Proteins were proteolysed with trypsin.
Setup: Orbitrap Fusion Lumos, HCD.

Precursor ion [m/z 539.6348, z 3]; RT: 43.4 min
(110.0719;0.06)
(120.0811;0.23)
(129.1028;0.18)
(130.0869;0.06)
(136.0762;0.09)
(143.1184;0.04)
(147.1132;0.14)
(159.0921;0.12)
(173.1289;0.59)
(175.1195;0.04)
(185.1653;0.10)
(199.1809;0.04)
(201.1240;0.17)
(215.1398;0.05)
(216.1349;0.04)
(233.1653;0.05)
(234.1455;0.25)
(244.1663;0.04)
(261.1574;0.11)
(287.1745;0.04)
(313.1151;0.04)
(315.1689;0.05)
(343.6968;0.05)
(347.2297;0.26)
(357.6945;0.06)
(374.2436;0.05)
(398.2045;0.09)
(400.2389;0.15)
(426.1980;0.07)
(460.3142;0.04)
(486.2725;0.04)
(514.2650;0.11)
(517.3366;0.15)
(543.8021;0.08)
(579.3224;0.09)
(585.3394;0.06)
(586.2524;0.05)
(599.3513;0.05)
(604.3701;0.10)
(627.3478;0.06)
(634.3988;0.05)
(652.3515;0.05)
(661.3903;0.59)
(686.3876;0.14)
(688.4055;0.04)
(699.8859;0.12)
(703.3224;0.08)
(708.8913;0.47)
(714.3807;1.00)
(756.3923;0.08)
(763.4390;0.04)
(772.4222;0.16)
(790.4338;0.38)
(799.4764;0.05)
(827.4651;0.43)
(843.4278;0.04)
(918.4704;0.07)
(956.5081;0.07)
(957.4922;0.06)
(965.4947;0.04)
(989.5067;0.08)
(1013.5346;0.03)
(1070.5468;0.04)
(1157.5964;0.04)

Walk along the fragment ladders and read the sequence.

A neutral mass of 1615.883 Da follows from the precursor at m/z 539.6348 with charge 3+.

The y series is read from the C-terminus and starts from water plus a proton (19.018):
y1 147.1132: +128.0954 = K
y2 234.1455: +87.0323 = S
y3 347.2297: +113.0842 = L/I
y4 460.3142: +113.0845 = L/I
y5 517.3366: +57.0224 = G
y6 604.3701: +87.0335 = S
y7 661.3903: +57.0202 = G
y8 790.4338: +129.0435 = E
From the last y ion up to MH+: 826.46 = an unread stretch

Reading the b ions from the N-terminus, with a proton (1.007) as the start:
b2 201.1240: +200.1167 = a gap (could be L/I + S, or T + V, in either order)
b ion 585.3394: +384.2154 = an unread stretch
b ion 714.3807: +129.0413 = E
b ion 827.4651: +113.0844 = L/I
b ion 956.5081: +129.0430 = E
b ion 1013.5346: +57.0265 = G

What the steps support is [200.1167][384.2154]ELEGSGLLSK; they leave the rest open. L is written for L/I.

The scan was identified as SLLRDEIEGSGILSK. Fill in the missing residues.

200.1167 = SL (calculated 200.116)
384.2154 = LRD (calculated 384.212)
The peptide's calculated mass is 1615.878 Da.

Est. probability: 99%
Explained peaks:
714.38  b6
661.39  y7
173.13  a2
708.89  y13 2+
827.47  b7
790.43  y8
347.23  y3
234.15  y2
129.10  y1-H2O
201.12  b2
772.42  y8-H2O
517.34  y5
686.39  a6
147.11  y1
699.89  y13-H2O 2+
514.27  int(LRDE)
604.37  y6
956.51  b8
585.34  b5
357.69  b6 2+
130.09  y1-NH3
652.35  y12 2+
315.17  int(GSGI)
216.13  y2-H2O
460.31  y4
1013.53  b9